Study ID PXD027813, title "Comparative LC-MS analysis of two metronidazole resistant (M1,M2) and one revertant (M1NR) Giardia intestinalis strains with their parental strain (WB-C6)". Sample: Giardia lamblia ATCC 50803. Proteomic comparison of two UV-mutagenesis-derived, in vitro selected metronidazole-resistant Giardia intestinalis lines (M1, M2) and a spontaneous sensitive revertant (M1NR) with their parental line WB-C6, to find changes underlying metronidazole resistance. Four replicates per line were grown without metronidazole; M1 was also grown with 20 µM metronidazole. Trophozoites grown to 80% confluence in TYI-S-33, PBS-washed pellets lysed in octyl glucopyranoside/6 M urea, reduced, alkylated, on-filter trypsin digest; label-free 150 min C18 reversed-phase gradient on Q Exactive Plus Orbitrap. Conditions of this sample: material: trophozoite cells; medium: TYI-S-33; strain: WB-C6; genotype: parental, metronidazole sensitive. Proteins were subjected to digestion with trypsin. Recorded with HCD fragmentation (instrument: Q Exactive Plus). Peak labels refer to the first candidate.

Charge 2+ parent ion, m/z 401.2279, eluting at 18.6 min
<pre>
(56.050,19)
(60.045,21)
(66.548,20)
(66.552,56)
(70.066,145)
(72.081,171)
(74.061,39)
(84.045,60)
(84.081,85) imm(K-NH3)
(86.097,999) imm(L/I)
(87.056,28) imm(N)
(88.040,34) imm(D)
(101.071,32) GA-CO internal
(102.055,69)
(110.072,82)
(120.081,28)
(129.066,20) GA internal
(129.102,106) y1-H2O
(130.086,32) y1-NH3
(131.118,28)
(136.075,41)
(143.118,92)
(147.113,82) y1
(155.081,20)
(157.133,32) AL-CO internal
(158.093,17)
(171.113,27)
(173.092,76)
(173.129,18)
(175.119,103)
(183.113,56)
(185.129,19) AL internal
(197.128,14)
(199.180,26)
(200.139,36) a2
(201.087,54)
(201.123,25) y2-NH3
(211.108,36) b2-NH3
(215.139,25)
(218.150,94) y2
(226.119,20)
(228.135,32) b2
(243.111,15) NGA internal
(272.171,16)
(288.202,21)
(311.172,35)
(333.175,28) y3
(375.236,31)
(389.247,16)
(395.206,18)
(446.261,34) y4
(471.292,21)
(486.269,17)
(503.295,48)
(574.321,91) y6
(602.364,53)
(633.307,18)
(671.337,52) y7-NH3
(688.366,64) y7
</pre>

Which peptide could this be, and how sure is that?
LNGALDAK
ID confidence: confident, 99%
Next best: none found

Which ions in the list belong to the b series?
b2.

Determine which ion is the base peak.
The signal at m/z 86.097 corresponds to imm(L/I), namely the immonium ion of leucine or isoleucine.

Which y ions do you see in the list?
y1, y2, y3, y4, y6 and y7.